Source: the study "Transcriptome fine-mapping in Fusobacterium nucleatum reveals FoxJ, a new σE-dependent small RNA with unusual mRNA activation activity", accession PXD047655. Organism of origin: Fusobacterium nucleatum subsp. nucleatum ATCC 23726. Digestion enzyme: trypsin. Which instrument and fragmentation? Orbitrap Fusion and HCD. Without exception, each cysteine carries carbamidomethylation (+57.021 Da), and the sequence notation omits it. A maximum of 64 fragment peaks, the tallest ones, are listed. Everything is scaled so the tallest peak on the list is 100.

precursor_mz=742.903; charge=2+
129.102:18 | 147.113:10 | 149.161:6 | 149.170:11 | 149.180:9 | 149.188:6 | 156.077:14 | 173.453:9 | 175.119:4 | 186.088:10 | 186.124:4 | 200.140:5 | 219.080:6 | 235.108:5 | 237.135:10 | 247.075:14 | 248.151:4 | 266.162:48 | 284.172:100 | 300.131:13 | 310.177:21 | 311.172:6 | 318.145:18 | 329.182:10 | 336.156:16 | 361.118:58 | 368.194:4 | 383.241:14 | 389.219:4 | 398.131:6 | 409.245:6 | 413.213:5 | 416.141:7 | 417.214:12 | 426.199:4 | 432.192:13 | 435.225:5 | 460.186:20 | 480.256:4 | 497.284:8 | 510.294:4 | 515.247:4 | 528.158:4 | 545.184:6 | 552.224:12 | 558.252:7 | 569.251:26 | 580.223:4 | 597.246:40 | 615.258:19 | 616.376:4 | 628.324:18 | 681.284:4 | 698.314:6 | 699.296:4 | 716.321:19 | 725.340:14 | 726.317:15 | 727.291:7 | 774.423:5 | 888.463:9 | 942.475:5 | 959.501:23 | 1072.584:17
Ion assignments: 175.119 y1; 774.423 y7; 888.463 y8; 959.501 y9; 480.256 y9(2+); 1072.584 y10; 186.088 b2; 300.131 b3; 413.213 b4; 942.475 y9-NH3
Ranking:
1. ANNLLANNTAQGKR | 0.90
Modified residues: none
Chemical formula: C60H105N23O21
Calculated monoisotopic mass: 1483.7855 Da
Share of listed intensity explained: 11%
Protein match: Peptidase, M48 family (HMPREF0397_1925, D5RFE0)
Species: Fusobacterium nucleatum
Neutral mass: 1483.791 Da